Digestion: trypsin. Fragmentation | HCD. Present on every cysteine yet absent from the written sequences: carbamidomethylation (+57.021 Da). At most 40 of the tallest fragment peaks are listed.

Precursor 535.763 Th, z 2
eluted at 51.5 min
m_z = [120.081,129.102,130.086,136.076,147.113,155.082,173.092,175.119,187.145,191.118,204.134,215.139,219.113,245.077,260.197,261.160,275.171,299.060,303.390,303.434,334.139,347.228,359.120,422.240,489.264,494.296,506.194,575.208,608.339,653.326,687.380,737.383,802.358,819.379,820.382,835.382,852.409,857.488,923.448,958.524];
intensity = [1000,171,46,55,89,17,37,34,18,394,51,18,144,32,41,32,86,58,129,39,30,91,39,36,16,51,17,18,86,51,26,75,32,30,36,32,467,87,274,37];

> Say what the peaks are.
imm(F) (120.081) | y(1)-18 (129.102) | y(1)-17 (130.086) | y(1) (147.113) | a(2) (191.118) | b(2) (219.113) | internal DE (245.077) | y(2) (260.197) | b(3) (334.139) | y(3) (347.228) | internal DEN (359.120) | y(4) (494.296) | y(5) (608.339) | y(6) (737.383) | y(7)-17 (835.382) | y(7) (852.409) | y(8) (923.448)

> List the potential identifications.
FADENFSLK (high, 99%)

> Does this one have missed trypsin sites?
Zero missed sites.

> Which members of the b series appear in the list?
b2 and b3.

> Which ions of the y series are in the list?
y1, y2, y3, y4, y5, y6, y7 and y8.